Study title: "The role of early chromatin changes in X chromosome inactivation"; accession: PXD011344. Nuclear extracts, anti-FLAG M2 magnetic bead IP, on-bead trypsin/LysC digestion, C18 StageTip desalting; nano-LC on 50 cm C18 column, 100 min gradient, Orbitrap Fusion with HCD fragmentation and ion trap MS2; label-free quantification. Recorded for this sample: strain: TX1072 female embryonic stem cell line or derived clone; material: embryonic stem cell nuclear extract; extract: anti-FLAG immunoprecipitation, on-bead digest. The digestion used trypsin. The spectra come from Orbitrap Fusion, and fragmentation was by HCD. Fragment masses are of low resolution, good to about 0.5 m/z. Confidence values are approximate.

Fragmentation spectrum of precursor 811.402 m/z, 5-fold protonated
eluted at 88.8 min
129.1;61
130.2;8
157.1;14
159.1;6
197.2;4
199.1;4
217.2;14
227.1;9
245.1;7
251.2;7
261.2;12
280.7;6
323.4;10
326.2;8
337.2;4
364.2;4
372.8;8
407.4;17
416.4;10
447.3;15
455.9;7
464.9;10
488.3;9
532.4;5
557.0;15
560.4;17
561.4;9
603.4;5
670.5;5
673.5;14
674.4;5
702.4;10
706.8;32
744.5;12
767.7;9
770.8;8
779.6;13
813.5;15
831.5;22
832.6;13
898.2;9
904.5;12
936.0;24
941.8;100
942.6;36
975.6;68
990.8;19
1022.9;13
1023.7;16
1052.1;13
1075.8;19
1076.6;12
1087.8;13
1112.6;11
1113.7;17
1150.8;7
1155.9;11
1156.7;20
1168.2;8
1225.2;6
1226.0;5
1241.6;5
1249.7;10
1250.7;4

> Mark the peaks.
261.2 y(2)
488.3 y(4)
904.5 y(8)
975.6 y(9)
1112.6 y(10)
557.0 y(10)++
670.5 y(12)++
1087.8 y(19)++
1155.9 y(20)++
941.8 y(24)+++
1022.9 y(26)+++
1052.1 y(27)+++
1075.8 y(28)+++
157.1 b(2)
129.1 a(2) or y(1)-H2O
990.8 y(25)+++ or b(18)++
159.1 W immonium

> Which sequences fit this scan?
#1 GVPVLHLIASPFPEVWHTMDDNEENLHASTIDNLNK (confidence 0.99)

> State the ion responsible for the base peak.
The annotation at m/z 941.8 is y(24)+++, which stands for the last 24 residues (PEVWHTMDDNEENLHASTIDNLNK), charge 3+.